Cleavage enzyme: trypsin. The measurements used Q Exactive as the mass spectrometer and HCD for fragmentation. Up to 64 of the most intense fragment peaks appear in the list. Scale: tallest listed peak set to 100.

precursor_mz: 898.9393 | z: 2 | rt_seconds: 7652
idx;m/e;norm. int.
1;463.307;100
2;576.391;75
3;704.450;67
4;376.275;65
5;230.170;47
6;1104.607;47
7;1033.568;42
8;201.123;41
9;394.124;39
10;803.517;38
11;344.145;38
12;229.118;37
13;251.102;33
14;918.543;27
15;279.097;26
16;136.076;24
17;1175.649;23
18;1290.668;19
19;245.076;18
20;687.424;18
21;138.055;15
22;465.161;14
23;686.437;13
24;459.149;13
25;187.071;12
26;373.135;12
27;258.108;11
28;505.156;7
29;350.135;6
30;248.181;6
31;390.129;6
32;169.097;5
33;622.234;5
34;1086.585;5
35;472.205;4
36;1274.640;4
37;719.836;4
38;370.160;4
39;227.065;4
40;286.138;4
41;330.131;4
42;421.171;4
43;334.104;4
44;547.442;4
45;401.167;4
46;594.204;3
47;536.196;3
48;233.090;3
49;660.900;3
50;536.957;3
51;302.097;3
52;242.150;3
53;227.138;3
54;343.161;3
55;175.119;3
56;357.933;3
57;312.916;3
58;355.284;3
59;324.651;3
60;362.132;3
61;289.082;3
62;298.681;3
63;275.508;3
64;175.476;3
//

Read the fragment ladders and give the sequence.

Precursor record: m/z 898.9393 | charge 2+ | neutral mass 1795.864 Da.

y series read C-terminus first; origin at water plus a proton (19.018):
y1 376.275: +357.257 = K(+229.16)
y2 463.307: +87.032 = S
y3 576.391: +113.084 = L/I
y4 704.450: +128.059 = Q
y5 803.517: +99.067 = V
y6 918.543: +115.026 = D
y7 1033.568: +115.025 = D
y8 1104.607: +71.039 = A
y9 1175.649: +71.042 = A
y10 1290.668: +115.019 = D
Mass difference, last y ion to MH+: 506.20 = a gap of unknown composition

With a proton (1.007) as the starting point, the b ladder from the N-terminus reads:
b2 229.118: +228.111 = tentatively D + L/I, or E + V, or M + P, order unknown
b3 344.145: +115.027 = D
b5 622.234: +278.089 = tentatively D + Y, or F + M, or M + M(+15.99), order unknown

The complement of y 1290.668 lies 163.07 from b 344.145: Y

What the steps support is [gap 228.111]DYDAADDVQLSK[TMT6plex]; they leave the rest open. L stands for leucine or isoleucine, which have the same mass.

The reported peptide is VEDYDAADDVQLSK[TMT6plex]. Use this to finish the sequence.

- VE: calculated 228.111, observed 228.111
The whole peptide comes to 1795.868 Da, against 1795.864 measured.

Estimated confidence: very high
Peak labels: y2 = 463.307, y3 = 576.391, y4 = 704.450, y1 = 376.275, cleaved tag = 230.170, y8 = 1104.607, y7 = 1033.568, a2 = 201.123, int. DYD = 394.124, y5 = 803.517, b3 = 344.145, b2 = 229.118, int. DY-CO = 251.102, y6 = 918.543, int. DY = 279.097, immonium Y = 136.076, y9 = 1175.649, y10 = 1290.668, int. ED = 245.076, y4-NH3 = 687.424, int. DYDA = 465.161, y4-H2O = 686.437, int. DA = 187.071, int. DAAD = 373.135, int. DAA = 258.108, int. YDA = 350.135, b5 = 622.234, int. ED-H2O = 227.065, int. DDV = 330.131, int. YDAA = 421.171, int. ADDV = 401.167, int. ADD = 302.097, int. QL = 242.150, int. DVQ = 343.161